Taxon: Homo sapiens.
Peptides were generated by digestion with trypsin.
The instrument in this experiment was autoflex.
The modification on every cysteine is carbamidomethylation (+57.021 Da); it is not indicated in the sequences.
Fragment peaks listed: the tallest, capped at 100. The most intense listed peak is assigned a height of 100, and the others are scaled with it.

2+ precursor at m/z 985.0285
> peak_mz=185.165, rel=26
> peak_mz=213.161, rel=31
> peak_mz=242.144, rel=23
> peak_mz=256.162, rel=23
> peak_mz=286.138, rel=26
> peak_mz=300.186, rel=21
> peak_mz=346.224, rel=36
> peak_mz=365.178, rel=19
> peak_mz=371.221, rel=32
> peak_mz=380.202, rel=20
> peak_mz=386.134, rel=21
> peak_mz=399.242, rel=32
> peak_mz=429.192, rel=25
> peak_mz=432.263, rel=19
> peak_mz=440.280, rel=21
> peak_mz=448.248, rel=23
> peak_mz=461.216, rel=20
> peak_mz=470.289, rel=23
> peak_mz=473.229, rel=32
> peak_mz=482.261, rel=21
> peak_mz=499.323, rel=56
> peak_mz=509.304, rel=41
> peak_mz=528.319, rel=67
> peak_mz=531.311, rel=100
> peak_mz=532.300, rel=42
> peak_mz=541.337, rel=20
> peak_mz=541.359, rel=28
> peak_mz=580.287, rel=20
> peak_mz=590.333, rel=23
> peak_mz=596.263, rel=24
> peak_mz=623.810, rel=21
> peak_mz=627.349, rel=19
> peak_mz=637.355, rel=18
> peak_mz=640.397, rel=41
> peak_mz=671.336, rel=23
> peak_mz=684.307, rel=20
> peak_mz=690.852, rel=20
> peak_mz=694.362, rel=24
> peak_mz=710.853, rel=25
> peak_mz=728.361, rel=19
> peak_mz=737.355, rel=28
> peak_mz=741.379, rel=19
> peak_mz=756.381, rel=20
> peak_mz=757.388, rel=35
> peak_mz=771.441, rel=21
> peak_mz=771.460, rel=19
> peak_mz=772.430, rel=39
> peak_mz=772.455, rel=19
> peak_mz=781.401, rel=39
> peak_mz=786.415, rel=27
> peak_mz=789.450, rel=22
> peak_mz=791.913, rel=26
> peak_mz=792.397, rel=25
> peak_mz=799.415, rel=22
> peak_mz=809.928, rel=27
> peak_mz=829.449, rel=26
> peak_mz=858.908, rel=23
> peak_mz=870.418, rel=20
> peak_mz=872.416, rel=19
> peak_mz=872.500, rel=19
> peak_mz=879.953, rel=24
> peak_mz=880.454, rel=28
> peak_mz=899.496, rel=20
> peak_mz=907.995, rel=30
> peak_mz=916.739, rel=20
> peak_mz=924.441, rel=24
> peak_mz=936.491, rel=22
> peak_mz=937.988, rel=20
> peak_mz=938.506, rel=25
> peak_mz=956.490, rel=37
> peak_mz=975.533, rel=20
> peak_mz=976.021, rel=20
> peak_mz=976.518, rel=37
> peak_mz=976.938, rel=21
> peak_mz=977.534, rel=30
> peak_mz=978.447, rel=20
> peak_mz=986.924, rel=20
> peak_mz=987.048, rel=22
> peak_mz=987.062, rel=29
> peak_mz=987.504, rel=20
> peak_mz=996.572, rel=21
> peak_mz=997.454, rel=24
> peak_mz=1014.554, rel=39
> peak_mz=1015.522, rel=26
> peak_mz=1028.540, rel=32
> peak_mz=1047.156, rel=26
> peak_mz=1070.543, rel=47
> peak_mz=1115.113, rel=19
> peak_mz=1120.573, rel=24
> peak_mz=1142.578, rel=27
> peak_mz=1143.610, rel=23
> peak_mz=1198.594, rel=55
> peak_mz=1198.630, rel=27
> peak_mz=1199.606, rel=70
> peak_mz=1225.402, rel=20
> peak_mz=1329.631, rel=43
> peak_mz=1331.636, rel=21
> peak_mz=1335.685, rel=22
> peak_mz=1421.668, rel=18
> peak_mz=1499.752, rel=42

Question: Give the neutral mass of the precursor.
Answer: Subtract 1.00728 from the m/z and multiply the result by 2: 1968.042 Da.

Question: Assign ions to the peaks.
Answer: [(531.311, "y4"), (694.362, "y5"), (956.490, "y7"), (1070.543, "y9"), (1198.594, "y11"), (1329.631, "y12"), (1499.752, "y14"), (213.161, "b2"), (300.186, "b3"), (470.289, "b5"), (640.397, "b7"), (771.441, "b8"), (899.496, "b10"), (870.418, "y17-NH3 2+"), (509.304, "b6-H2O"), (938.506, "b11-H2O"), (185.165, "a2"), (976.021, "p-H2O 2+"), (976.518, "p-NH3 2+"), (1199.606, "y11 13C")]

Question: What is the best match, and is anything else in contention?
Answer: VLSGLGLMGAGGYVYWVAR
Confidence in the match: 0.99
Alternative assignments: none in contention

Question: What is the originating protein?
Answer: Distal membrane-arm assembly complex protein 1 (DMAC1, Q96GE9), residues 52 to 70.

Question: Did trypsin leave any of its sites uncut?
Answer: No missed sites.